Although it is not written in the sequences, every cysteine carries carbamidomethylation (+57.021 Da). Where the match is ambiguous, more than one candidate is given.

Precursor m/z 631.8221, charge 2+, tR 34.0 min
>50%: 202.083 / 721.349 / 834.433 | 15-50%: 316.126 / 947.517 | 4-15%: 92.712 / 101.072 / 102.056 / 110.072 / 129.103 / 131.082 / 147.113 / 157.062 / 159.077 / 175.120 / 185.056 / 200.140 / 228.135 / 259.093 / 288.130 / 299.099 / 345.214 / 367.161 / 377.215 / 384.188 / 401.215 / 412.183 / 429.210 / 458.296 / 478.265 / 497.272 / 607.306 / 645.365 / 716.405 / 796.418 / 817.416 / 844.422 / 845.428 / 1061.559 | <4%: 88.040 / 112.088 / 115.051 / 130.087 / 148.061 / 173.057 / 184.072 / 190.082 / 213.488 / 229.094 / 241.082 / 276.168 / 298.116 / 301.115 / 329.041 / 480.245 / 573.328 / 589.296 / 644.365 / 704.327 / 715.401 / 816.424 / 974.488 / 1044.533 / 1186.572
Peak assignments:
ion	m/z
y_1	175.120
y_2	276.168
y_3	377.215
y_4	478.265
y_5	607.306
y_6	721.349
y_7	834.433
y_8	947.517
y_9	1061.559
b_2	202.083
b_3	316.126
b_4	429.210
y_5-H2O	589.296
y_6-NH3	704.327
y_7-H2O	816.424
y_9-NH3	1044.533
b_2-H2O	184.072
b_2-NH3	185.056
b_3-H2O	298.116
b_3-NH3	299.099
b_4-NH3	412.183
a_3	288.130
a_4	401.215
NI-CO internal	200.140
NI internal	228.135
NN internal	229.094
immonium E	102.056
immonium R-NH3	112.088
Likeliest peptide: SNNIINETTTR (99%)
Modifications: none
Cleavages seen: 9 of 10
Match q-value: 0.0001
Source protein: Structural maintenance of chromosomes protein 4 (SMC4, Q9NTJ3)
Species: Homo sapiens
Neutral mass: 1261.630 Da
Residues whose order the peaks leave open: S1-N2

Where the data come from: The sample material stems from Homo sapiens. Enzyme used for proteolysis: trypsin. Fragmentation mode: HCD.